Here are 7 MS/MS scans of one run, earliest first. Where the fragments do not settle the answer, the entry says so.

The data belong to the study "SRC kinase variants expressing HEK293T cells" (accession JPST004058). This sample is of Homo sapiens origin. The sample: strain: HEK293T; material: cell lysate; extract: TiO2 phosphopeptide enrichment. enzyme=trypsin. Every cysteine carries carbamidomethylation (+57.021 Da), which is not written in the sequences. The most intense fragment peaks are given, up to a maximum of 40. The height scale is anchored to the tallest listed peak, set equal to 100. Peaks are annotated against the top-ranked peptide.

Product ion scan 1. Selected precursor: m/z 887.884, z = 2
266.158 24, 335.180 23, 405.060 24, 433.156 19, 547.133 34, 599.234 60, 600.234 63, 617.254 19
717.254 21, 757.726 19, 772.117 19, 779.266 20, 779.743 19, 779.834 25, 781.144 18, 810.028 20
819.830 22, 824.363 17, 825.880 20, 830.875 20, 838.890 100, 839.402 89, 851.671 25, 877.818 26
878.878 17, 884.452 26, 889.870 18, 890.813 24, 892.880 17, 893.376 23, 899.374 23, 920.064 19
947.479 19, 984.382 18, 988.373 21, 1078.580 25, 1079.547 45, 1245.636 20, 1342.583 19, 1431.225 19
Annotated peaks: y8 884.452; y12 1342.583; b2 266.158; b3 433.156; b8 988.373; b3-H3PO4 335.180; b5-H3PO4 599.234; precursor-H3PO4++ 838.890; precursor-H2O++ 878.878
Hits: {"KHS(+79.97)PS(+79.97)PPPPTPTESR": 0.65, "KHS(+79.97)PSPPPPTPTES(+79.97)R": 0.10, "KHS(+79.97)PSPPPPT(+79.97)PTESR": 0.05, "KHS(+79.97)PSPPPPTPT(+79.97)ESR": 0.05}

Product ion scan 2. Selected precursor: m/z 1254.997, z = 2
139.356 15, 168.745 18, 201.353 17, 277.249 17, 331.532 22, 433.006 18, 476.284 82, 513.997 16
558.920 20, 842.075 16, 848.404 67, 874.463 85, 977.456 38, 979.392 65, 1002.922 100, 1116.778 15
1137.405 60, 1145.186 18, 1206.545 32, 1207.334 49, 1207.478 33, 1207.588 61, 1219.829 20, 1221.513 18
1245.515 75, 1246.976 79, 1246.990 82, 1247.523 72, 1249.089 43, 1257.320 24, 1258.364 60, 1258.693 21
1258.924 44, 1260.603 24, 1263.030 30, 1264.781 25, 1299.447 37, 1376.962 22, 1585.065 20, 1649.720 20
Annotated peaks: y4 476.284; y8 848.404; y9 977.456
Hits: {"NQSGATTSSGDTES(+79.97)EEGEGETTVR": 0.30, "NQSGATTSSGDT(+79.97)ESEEGEGETTVR": 0.10, "NQSGATTS(+79.97)SGDTESEEGEGETTVR": 0.10, "NQSGATTSS(+79.97)GDTESEEGEGETTVR": 0.05}

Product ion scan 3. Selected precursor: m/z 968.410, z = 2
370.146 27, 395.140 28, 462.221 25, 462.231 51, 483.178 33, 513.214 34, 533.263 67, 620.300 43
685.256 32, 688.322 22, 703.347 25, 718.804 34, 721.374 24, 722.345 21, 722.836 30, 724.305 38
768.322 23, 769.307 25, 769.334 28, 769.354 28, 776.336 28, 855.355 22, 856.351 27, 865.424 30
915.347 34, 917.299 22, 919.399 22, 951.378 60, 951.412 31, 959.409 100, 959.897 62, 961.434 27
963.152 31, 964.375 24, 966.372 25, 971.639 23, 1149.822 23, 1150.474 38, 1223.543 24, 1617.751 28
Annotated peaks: y4 462.231; y5 533.263; y6 620.300; y8 964.375; y10 1150.474; y13++ 718.804; b5-NH3 483.178; b8-H2O 768.322; b8-NH3 769.307; b9-H2O 855.355; b9-NH3 856.351; precursor-H2O++ 959.409; precursor-NH3++ 959.897
Hits: {"QQEGGSQASVYT(+79.97)SATEGR": 0.75, "QQEGGSQASVY(+79.97)TSATEGR": 0.10}

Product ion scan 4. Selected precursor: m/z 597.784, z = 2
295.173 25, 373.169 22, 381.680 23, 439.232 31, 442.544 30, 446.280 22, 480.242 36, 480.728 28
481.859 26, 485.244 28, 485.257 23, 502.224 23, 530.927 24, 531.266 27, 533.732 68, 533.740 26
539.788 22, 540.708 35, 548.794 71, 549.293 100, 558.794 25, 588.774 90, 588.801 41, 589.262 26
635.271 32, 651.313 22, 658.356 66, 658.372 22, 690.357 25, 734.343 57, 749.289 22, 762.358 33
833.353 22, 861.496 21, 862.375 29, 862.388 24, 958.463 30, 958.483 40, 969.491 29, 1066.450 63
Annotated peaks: y3 446.280; y5 658.356; y9 1066.450; y9++ 533.732; b7 749.289; b8 862.375; b3-H2O 295.173; b5-H3PO4 439.232; b7-H3PO4 651.313; precursor-H3PO4++ 548.794; precursor-H2O++ 588.774; precursor-NH3++ 589.262
Hits: {"KPSGS(+79.97)PDLWK": 0.55, "KPS(+79.97)GSPDLWK": 0.35}

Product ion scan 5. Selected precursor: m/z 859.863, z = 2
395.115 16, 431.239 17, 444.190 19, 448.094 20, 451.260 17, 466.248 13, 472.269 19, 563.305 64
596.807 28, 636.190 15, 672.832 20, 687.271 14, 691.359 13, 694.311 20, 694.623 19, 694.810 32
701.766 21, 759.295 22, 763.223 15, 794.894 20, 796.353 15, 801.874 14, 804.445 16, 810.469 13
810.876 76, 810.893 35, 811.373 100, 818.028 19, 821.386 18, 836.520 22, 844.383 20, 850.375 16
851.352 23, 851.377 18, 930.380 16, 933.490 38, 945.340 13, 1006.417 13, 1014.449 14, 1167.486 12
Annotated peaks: y4 466.248; y5 563.305; y6 691.359; y7 804.445; y8 933.490; b8-H3PO4 930.380; precursor-H3PO4++ 810.876; precursor-NH3++ 851.352; precursor-H3PO4++ isotope 811.373
Hits: {"S(+79.97)ESWSEELQPGHPR": 0.55, "SES(+79.97)WSEELQPGHPR": 0.25, "SESWS(+79.97)EELQPGHPR": 0.10}

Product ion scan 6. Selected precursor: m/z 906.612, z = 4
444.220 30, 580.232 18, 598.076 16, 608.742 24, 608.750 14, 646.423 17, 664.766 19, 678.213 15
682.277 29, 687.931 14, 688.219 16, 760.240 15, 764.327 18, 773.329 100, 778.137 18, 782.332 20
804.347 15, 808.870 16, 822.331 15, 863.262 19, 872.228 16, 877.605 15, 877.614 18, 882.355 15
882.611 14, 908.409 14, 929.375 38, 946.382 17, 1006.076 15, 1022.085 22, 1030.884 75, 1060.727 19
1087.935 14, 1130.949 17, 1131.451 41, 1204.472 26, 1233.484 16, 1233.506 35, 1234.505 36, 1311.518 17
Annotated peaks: y4 444.220; y19++ 1030.884; y21++ 1130.949; y22++ 1204.472; y23+++ 822.331; b12++ 580.232; b13++ 608.742; b14++ 682.277; b16++ 782.332; b31+++ 1060.727; b16-H2O++ 773.329; y21++ isotope 1131.451
Hits: {"DSGHGSTSVDSEGFSIPDTGSHCSSEY(+79.97)AASSPGDR": 0.55}

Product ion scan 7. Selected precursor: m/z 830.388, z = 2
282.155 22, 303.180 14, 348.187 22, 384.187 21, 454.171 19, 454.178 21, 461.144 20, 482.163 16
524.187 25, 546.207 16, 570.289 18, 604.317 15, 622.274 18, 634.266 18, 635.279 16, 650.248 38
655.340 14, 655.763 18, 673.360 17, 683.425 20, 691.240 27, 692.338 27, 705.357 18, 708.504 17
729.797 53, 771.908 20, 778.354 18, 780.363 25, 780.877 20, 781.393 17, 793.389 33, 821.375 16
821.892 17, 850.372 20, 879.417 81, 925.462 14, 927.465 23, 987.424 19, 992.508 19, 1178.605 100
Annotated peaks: y2 303.180; y6 705.357; y8 879.417; y9 992.508; y11 1178.605; b5 482.163; y15-NH3++ 778.354; b5-H3PO4 384.187; b7-H3PO4 570.289; b7-H2O 650.248; b9-H2O 850.372; a5 454.171; precursor-H3PO4++ 781.393; precursor-H2O++ 821.375
Hits: {"SGS(+79.97)GISVISSTSVDQR": 0.45, "S(+79.97)GSGISVISSTSVDQR": 0.40}